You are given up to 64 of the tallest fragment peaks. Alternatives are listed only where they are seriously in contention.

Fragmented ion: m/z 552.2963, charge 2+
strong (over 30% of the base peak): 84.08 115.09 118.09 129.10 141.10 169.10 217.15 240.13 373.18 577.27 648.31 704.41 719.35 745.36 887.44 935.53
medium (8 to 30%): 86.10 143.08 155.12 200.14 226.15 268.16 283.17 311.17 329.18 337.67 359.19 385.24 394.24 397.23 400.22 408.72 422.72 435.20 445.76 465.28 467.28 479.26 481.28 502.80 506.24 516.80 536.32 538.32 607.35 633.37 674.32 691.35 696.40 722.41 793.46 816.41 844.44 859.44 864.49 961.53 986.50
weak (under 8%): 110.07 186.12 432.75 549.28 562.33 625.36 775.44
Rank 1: AAPAEHAAPAVV
How sure: confident, 99%
Molecular formula: C49H78N14O15
Monoisotopic mass: 1102.5771 Da
Intensity explained: 42%
Cleavages seen: 9 of 11
Termini: one end was not made by the enzyme
Order not shown by the fragments: E5-H6
Identified fragments: y1 = 118.09, y2 = 217.15, y4 = 385.24, b2 = 143.08, b3 = 240.13, b4 = 311.17, b6 = 577.27, b7 = 648.31, b8 = 719.35, b9 = 816.41, b10 = 887.44, b11 = 986.50, a2 = 115.09, a4 = 283.17, a6 = 549.28, a8 = 691.35, a10 = 859.44, PAV internal = 268.16, PAEH internal = 435.20, PAEHA internal = 506.24, immonium H = 110.07

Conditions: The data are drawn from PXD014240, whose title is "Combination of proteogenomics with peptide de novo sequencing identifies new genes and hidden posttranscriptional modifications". Species of origin: Sordaria macrospora. Conditions of this sample: strain: R19027 (wild type); genotype: wild type; genome: PRJNA391581; material: mycelium; time: 7 days; medium: BMM liquid medium; method: trypsin digestion, pH 8. Digestion of the proteins employed trypsin.